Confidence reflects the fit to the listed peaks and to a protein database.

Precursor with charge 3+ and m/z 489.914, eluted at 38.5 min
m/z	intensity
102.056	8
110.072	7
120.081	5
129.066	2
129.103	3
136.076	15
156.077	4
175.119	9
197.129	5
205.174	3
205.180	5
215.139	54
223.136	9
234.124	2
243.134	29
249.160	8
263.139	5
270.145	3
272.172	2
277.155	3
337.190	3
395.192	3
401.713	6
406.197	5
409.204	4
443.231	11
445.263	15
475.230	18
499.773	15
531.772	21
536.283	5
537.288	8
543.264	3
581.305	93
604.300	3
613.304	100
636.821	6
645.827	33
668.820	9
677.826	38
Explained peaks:
imm. E	102.056
imm. Y	136.076
y1	175.119
a2	215.139
y4²⁺	223.136
b2	243.134
int YL-CO	249.160
int YL	277.155
y6²⁺	337.190
y7²⁺	401.713
b3	406.197
y10³⁺	409.204
y8-CH4SO²⁺	443.231
y4	445.263
y8²⁺	475.230
y9-CH4SO²⁺	499.773
y9²⁺	531.772
y5-NH3	543.264
y10-CH4SO²⁺	581.305
y10-H2O²⁺	604.300
y10²⁺	613.304
y11-CH4SO²⁺	645.827
y11-H2O²⁺	668.820
y11²⁺	677.826
Possible identities: {"LEYLM[Oxidation]ELDGGRR": 0.99}
Formula: C62H102N18O21S | Monoisotopic mass: 1466.7188 Da | Matched intensity: 88% | Cleavages seen: 8 of 11 | Source protein: Zinc finger translocation-associated protein (ZFTA, C9JLR9) | Residues: 424-435 | Taxon: Homo sapiens | Neutral mass: 1466.720 Da

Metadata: Organism(s): Homo sapiens. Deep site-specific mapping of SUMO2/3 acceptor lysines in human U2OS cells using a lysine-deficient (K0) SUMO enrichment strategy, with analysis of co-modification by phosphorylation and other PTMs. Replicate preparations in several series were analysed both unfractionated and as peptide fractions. U2OS cells expressing lysine-deficient tagged SUMO; SUMO conjugates purified, digested, SUMO-modified peptides enriched and analysed unfractionated and in fractions by nanoLC-MS/MS on a Q Exactive HF. Conditions of this sample: strain: U2OS; material: cells; method: Q Exactive HF; fraction: F2. The peptides result from digestion with trypsin. The experiment used HCD for fragmentation.